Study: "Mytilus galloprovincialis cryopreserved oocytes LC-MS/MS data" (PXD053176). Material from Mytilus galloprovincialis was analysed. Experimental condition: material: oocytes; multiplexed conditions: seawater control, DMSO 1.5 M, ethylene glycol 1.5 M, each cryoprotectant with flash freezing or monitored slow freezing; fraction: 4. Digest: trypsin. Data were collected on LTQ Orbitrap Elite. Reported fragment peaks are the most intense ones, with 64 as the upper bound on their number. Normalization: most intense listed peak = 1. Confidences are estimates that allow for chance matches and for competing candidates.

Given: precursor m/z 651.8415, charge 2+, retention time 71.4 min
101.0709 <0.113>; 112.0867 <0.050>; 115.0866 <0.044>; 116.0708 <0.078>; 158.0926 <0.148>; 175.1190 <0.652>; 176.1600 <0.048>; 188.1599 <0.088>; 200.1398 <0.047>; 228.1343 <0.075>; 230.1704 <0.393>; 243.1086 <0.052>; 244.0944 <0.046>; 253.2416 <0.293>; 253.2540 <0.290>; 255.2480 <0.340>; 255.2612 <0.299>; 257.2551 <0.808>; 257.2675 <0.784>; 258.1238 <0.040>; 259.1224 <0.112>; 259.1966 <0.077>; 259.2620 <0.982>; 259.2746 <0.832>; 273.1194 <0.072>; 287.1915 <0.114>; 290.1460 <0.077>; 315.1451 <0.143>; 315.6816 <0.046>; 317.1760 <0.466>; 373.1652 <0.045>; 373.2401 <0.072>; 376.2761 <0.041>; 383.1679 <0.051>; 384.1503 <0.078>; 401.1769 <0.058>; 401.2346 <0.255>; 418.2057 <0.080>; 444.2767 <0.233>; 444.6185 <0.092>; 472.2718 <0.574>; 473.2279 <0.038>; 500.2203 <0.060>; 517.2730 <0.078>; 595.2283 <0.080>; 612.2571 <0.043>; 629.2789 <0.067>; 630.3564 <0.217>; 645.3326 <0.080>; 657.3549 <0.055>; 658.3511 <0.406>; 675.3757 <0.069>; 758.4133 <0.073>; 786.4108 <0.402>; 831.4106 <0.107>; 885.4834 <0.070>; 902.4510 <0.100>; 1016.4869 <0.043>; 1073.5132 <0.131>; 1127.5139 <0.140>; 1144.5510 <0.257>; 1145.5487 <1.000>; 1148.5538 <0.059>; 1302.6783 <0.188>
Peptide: [+229.1629]-GNAWQVQDR, 0.99
Modified residues: a TMT 6/10/11-plex tag on the N-terminus | Elemental formula: C53[13C]4H88N17[15N]O17 | Theoretical neutral mass: 1301.6679 Da | Error: +0.4 ppm | Intensity explained: 37% | Order not shown by the fragments: none
Matched peaks: y1+ 175.1190, y2+ 290.1460, y3+ 418.2057, y4+ 517.2730, y5+ 645.3326, y6+ 831.4106, y7+ 902.4510, y8+ 1016.4869, b1+ 287.1915, b2+ 401.2346, b3+ 472.2718, b4+ 658.3511, b5+ 786.4108, b6+ 885.4834, y1-NH3+ 158.0926, y2-NH3+ 273.1194, y3-NH3+ 401.1769, a1+ 259.1966, a2+ 373.2401, a3+ 444.2767, a4+ 630.3564, a5+ 758.4133, precursor+ 1302.6783, immonium Q 101.0709, immonium R-NH3 112.0867, tag ion 230.1704